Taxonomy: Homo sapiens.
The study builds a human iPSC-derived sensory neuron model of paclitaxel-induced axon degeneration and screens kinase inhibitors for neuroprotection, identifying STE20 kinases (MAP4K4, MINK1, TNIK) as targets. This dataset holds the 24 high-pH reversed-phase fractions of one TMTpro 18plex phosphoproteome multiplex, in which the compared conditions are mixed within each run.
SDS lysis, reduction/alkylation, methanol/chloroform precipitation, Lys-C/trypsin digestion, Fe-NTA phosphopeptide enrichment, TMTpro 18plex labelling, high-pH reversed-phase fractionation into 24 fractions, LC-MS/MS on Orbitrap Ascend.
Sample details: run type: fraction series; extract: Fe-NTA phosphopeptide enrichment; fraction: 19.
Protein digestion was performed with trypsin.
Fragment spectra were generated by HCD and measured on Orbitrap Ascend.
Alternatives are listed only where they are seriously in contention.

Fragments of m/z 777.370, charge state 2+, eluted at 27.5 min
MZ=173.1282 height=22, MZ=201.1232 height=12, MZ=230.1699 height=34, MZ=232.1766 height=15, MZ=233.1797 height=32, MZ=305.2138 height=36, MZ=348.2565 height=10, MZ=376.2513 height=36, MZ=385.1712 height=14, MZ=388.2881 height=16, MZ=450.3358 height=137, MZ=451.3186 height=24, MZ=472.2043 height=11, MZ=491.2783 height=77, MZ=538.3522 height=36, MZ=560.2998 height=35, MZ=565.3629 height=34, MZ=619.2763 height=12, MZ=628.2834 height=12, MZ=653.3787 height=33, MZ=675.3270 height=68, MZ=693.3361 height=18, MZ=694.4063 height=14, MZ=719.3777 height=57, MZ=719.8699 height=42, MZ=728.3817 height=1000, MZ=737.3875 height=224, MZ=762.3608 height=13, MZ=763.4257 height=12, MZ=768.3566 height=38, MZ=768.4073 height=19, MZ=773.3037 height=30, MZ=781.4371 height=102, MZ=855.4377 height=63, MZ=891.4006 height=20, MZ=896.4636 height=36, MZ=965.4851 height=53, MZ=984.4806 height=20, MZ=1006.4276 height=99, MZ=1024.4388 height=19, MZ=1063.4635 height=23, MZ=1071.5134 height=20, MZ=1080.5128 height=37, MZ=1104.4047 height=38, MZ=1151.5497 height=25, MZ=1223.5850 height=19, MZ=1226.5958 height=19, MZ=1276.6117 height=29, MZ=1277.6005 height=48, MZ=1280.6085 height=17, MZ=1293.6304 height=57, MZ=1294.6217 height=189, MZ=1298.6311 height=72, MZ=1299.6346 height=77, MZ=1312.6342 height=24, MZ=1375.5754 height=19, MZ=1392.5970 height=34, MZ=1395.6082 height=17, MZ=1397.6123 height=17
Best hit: [+304.2071]-ADDS[+79.9663]SENK[+304.2071] (prob. 0.60); [+304.2071]-ADS[+79.9663]DSENK[+304.2071] (prob. 0.30)
Neutral mass: 1552.725 Da
Identified fragments, assuming the first: 305.2138 cleaved tag, 348.2565 a1, 376.2513 b1, 451.3186 y1, 491.2783 b2, 565.3629 y2, 675.3270 b4-H3PO4, 694.4063 y3, 728.3817 precursor-H3PO4++, 762.3608 b5-H3PO4, 763.4257 y4-H2O, 773.3037 b4, 781.4371 y4, 891.4006 b6-H3PO4, 965.4851 y6-H3PO4, 1063.4635 y6, 1080.5128 y7-H3PO4